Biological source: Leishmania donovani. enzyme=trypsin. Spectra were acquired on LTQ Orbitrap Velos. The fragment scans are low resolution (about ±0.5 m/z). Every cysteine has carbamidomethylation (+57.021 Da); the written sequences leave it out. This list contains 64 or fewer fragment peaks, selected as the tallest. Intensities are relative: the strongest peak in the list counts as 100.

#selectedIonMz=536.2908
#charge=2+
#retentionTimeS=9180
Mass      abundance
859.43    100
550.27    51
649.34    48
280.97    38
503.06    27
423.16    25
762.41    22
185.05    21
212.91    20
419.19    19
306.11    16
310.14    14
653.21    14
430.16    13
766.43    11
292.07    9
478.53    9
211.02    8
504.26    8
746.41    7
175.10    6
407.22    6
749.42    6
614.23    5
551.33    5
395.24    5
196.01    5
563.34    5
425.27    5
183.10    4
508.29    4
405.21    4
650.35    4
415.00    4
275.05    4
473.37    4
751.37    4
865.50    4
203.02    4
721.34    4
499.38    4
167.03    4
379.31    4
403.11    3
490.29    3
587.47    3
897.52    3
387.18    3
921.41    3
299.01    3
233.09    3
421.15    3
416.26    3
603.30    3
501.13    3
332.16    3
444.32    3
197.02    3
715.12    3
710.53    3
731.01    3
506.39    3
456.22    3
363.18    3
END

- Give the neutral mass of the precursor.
  1070.567 Da, i.e. (m/z − 1.00728) × 2.

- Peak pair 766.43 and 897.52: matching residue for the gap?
  The peaks are 131.09 apart, matching methionine (M) with residue mass 131.04.

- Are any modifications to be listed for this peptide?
  No modifications to list.

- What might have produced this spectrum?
  DPPLVMLMR
Assignment confidence: 99%

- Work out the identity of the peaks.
  y(1) at 175.10; a(2) at 185.05; b(2) at 212.91; b(3)-H2O at 292.07; y(2) at 306.11; b(3) at 310.14; a(4) at 395.24; b(4)-H2O at 405.21; y(3) at 419.19; b(4) at 423.16; y(7)^2 at 430.16; y(4) at 550.27; y(4) isotope at 551.33; y(5) at 649.34; y(5) isotope at 650.35; b(6) at 653.21; y(6) at 762.41; b(7) at 766.43; y(7) at 859.43; b(8) at 897.52

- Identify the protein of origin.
  Cytochrome P450 family protein (CGC21_0710, A0A3S7WRS7), residues 352 to 360 (shared; other genes: 2).

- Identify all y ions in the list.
  y1, y2, y3, y4, y5, y6 and y7.